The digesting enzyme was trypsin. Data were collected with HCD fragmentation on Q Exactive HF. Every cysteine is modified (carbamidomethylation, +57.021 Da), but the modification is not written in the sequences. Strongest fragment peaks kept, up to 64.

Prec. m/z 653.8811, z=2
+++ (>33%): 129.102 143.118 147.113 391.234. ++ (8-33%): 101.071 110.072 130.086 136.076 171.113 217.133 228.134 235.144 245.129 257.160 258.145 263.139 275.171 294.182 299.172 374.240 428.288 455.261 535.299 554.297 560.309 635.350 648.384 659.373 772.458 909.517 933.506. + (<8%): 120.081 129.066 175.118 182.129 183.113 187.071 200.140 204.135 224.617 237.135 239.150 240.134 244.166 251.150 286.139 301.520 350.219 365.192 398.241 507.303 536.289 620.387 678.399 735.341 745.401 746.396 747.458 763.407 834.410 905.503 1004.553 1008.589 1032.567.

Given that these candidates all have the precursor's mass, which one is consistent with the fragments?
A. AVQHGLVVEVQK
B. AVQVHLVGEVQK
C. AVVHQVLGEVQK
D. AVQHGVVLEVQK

AVQVHLVGEVQK, listed as B. b and y ion matches: 8 for A, 15 for B, 10 for C and 8 for D.

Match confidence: 0.99
Peak annotations: 101.071 -> imm(Q), 110.072 -> imm(H), 129.102 -> y1-H2O, 130.086 -> y1-NH3, 143.118 -> a2, 147.113 -> y1, 171.113 -> b2, 187.071 -> GE internal, 200.140 -> VQ-CO internal, 228.134 -> VQ internal, 237.135 -> VH internal, 251.150 -> HL internal, 257.160 -> y2-H2O, 258.145 -> y2-NH3, 275.171 -> y2, 286.139 -> VGE internal, 299.172 -> b3, 350.219 -> VHL internal, 365.192 -> QVH internal, 374.240 -> y3, 398.241 -> b4, 455.261 -> y8^2, 507.303 -> a5, 535.299 -> b5, 560.309 -> y5, 620.387 -> a6, 648.384 -> b6, 659.373 -> y6, 747.458 -> b7, 772.458 -> y7, 909.517 -> y8, 1008.589 -> y9